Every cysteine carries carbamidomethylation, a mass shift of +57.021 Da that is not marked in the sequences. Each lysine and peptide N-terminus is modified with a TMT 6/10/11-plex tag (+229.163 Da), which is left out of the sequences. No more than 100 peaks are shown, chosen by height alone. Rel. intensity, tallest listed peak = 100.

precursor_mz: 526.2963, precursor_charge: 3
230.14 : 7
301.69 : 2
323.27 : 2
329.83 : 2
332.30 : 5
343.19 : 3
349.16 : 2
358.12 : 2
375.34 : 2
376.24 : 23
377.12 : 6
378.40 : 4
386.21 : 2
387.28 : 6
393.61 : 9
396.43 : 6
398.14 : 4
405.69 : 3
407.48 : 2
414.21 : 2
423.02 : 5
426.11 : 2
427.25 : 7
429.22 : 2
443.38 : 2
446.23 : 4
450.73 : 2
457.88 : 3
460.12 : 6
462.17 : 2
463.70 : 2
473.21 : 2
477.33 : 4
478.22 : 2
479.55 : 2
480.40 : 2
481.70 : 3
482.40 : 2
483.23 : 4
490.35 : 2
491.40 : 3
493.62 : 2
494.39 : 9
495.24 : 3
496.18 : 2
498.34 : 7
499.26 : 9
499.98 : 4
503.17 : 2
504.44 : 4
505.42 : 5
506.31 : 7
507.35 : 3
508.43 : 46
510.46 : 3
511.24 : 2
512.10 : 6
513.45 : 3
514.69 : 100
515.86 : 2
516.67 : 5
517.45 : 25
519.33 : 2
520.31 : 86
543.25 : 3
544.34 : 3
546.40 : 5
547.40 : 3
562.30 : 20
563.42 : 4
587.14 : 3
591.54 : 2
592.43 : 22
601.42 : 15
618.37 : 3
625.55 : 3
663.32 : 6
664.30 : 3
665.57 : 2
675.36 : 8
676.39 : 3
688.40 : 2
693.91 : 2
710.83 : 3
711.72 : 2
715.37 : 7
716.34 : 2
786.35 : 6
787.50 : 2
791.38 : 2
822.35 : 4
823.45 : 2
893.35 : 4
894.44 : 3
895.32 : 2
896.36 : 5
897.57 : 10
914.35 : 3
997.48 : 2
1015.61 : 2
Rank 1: NEELAQTWK
Confidence in the match: 0.99
Modifications: only the fixed ones; Chemical formula: C65[13C]8H115N15[15N]2O21; Calculated mass: 1575.8663 Da; Matched intensity: 41%; Backbone bonds with an ion: 6 of 8; Protein's organism: Mus musculus; Residues whose order the peaks leave open: N1-E2, E3-L4
Peak identities: parent-H2O+++ at 520.31; b7++ at 508.43; y1 at 376.24; b8-H2O++ at 592.43; y2 at 562.30; b8++ at 601.42; b5++ at 393.61; b7-H2O++ at 499.26; b4 at 715.37; b5 at 786.35; y3 at 663.32; y1 iso1 at 377.12; y2 iso1 at 563.42; b6 at 914.35; y3 iso1 at 664.30; b2 at 473.21; y4 at 791.38; b4 iso1 at 716.34; b5 iso1 at 787.50

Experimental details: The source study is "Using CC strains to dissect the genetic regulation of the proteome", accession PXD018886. The sample originates from Mus musculus. The protease used was trypsin. Recorded with CID fragmentation (instrument: Orbitrap Fusion Lumos). MS2 resolution: low (0.5 m/z tolerance).